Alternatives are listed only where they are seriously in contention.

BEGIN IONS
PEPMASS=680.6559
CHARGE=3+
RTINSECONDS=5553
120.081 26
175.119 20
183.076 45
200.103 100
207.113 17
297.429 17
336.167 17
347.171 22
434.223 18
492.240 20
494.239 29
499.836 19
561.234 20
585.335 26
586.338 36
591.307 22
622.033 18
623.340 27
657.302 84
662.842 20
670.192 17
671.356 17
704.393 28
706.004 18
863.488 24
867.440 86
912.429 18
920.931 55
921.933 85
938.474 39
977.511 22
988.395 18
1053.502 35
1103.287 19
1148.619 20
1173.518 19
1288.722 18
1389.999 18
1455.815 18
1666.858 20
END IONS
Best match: AQFSFYDKDAPIYTMSR - 99%
Mods: none; Elemental formula: C93H134N22O28S; Calculated mass: 2038.9459 Da; Mass error: +0.0 ppm; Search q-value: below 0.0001; Source protein: Glucose-1-phosphate adenylyltransferase (STA6, Q9LLL6); Taxon: Chlamydomonas reinhardtii; Measured neutral mass: 2038.946 Da; Order not fixed by the main ion series: A1-Q2, S4-D7, P11-I12, T14-S16
Fragment matches:
- 200.103: b2
- 867.440: y7
- 657.302: y5
- 920.931: y15++
- 183.076: b2-NH3
- 938.474: y8
- 1053.502: y9
- 494.239: y4
- 120.081: immonium F
- 347.171: b3
- 591.307: y10++
- 175.119: y1
- 1173.518: b10
- 434.223: y7++

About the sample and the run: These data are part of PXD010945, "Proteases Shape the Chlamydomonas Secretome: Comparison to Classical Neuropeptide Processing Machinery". The sample analysed here came from Chlamydomonas reinhardtii. Sample conditions: material: soluble secretome of mating gametes; extract: SDS-PAGE gel slice, tryptic digest. Proteolysis: trypsin. Acquisition instrument: Orbitrap Fusion.